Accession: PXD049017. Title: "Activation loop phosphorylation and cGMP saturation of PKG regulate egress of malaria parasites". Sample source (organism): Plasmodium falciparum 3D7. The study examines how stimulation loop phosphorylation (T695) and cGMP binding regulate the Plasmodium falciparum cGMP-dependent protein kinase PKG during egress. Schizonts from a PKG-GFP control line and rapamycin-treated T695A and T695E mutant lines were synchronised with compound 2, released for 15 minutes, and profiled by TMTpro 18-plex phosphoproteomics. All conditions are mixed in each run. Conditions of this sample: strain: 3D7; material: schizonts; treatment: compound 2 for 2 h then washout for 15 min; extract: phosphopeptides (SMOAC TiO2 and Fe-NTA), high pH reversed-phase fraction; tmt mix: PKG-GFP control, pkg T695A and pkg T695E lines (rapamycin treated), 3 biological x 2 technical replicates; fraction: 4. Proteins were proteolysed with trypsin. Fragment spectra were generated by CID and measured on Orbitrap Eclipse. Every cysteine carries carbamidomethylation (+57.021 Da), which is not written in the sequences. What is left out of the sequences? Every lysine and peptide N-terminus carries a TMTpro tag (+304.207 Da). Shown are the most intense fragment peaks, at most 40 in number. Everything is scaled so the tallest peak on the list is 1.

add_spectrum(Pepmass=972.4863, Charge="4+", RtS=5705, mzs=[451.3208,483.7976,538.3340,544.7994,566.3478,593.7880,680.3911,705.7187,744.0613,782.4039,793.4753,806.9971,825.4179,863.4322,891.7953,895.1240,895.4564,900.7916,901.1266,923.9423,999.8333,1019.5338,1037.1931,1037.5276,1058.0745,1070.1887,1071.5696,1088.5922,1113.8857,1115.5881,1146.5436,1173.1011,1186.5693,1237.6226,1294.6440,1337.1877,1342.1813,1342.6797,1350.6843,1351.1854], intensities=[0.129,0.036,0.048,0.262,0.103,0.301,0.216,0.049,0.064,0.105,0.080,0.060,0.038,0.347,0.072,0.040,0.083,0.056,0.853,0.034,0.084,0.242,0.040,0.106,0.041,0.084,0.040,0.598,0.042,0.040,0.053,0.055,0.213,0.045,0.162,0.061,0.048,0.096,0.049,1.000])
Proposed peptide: KNDKVDEEEDDDENIPS(+79.97)ELNDK [99%]
Modified residues: phosphorylation on S17; Theoretical neutral mass: 3885.9151 Da; Precursor error: +0.3 ppm; Bond coverage: 12 of 21; Source protein: N-alpha-acetyltransferase 15, NatA auxiliary subunit, putative (PF3D7_1244100, Q8I4Y9); Position in protein: 672-693; Taxon: Plasmodium falciparum; Measured neutral mass: 3885.916 Da; Stretches of unproven order: K1-D3, K4-D6, E7-D10, P16-E18
Ions assigned:
y1: 451.3208
y2: 566.3478
y3: 680.3911
y4: 793.4753
y7: 1186.5693
y7^2: 593.7880
b3^2: 483.7976
b6^2: 806.9971
b6^3: 538.3340
b10^2: 1058.0745
b10^3: 705.7187
b11^2: 1115.5881
b11^3: 744.0613
b12^2: 1173.1011
b12^3: 782.4039
b13^2: 1237.6226
b13^3: 825.4179
b14^2: 1294.6440
b14^3: 863.4322
b15^2: 1351.1854
b15^3: 901.1266
y7-98: 1088.5922
y7-98^2: 544.7994
b15-18^2: 1342.1813
b15-17^2: 1342.6797